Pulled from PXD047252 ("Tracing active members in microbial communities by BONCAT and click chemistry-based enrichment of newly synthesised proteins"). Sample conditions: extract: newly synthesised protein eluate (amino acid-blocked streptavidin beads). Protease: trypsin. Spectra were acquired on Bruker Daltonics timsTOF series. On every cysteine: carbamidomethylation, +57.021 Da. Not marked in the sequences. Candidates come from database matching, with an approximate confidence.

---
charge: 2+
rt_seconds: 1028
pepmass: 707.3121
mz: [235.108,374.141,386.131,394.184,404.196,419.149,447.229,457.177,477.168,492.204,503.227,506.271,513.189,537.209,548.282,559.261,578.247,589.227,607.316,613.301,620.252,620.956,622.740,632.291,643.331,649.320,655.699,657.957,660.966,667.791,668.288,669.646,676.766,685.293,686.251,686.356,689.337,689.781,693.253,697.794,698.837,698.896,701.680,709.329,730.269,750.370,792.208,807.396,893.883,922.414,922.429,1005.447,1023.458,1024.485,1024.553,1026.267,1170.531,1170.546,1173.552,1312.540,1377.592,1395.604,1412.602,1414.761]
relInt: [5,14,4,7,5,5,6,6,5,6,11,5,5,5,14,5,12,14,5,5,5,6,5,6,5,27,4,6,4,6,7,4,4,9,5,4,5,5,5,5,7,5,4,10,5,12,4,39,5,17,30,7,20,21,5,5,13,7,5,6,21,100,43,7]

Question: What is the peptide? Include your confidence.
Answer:
  QDFTDGTTTNTGR	0.99

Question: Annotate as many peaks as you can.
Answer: {"b3-NH3": 374.141, "y8(2+)": 404.196, "y4": 447.229, "b4": 492.204, "y10-H2O(2+)": 503.227, "y5": 548.282, "b5-H2O": 589.227, "y6-NH3": 632.291, "y6": 649.320, "y7": 750.370, "y8": 807.396, "y9": 922.429, "y10-H2O": 1005.447, "y10": 1023.458, "y11": 1170.546}

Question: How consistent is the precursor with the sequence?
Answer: Since the calculated m/z is 707.3157, the error works out to -5.1 ppm.

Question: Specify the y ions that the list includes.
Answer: y4, y5, y6, y7, y8, y9, y10 and y11.

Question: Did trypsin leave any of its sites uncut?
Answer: None present.

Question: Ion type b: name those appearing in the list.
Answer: b4.